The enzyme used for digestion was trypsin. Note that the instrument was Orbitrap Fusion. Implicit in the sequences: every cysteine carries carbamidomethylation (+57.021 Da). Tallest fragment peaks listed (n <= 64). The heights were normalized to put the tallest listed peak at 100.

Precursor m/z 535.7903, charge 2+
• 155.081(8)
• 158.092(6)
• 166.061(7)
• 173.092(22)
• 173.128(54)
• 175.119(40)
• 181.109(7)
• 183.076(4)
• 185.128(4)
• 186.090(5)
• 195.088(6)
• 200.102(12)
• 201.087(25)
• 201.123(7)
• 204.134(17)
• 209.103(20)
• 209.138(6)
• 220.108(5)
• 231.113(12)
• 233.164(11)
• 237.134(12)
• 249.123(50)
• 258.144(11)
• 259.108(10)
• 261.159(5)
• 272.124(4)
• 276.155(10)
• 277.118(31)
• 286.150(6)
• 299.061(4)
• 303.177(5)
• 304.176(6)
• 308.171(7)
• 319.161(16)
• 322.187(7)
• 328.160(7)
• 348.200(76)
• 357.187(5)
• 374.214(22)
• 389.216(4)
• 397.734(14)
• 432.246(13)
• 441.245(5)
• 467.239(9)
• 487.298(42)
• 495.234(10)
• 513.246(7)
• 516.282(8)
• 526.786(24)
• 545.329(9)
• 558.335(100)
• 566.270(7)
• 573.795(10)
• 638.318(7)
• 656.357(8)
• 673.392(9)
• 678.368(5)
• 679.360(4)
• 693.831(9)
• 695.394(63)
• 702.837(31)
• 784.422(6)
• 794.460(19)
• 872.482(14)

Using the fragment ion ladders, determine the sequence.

The precursor has m/z 535.7903 and charge 2+, which gives a neutral mass of 1069.566 Da.

From the C-terminus, the y series, with water plus one proton (19.018) as its origin:
y1 175.119: +156.101 = R
y2 303.177: +128.058 = Q
y3 374.214: +71.037 = A
y4 487.298: +113.084 = L/I
y5 558.335: +71.037 = A
y6 695.394: +137.059 = H
y7 794.460: +99.066 = V
The last y ion falls 276.11 short of MH+, which corresponds to a gap that may be E + F (this step gives no order)

Series: b; read from: N-terminus; start: a proton (1.007):
b2 277.118: +276.111 = a gap that may be E + F (this step gives no order)
b4 513.246: +236.128 = a gap that may be H + V (this step gives no order)

Together the steps give [276.111 Da]VHALAQR, with each open stretch written as its mass. I and L are not distinguished.

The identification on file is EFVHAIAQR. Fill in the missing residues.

EF weighs 276.111, for the gap of 276.111.
Peptide mass: 1069.567 Da (calculated).

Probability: 99%
Fragment matches:
175.119  y1
303.177  y2
374.214  y3
487.298  y4
558.335  y5
695.394  y6
348.200  y6(2+)
794.460  y7
397.734  y7(2+)
277.118  b2
513.246  b4
158.092  y1-NH3
286.150  y2-NH3
357.187  y3-NH3
678.368  y6-NH3
259.108  b2-H2O
495.234  b4-H2O
566.270  b5-H2O
679.360  b6-H2O
249.123  a2
526.786  precursor-H2O(2+)
181.109  internal HA-CO
185.128  internal AI
200.102  internal AQ
209.103  internal HA
209.138  internal VH-CO
237.134  internal VH
308.171  internal VHA
322.187  internal HAI
Looks chimeric with: AEAQQIIDGK, 2+, precursor 536.78. Ions: b2 201.087, y2 204.134, b3 272.124, y3 319.161, y4 432.246, y5 545.329, y8 872.482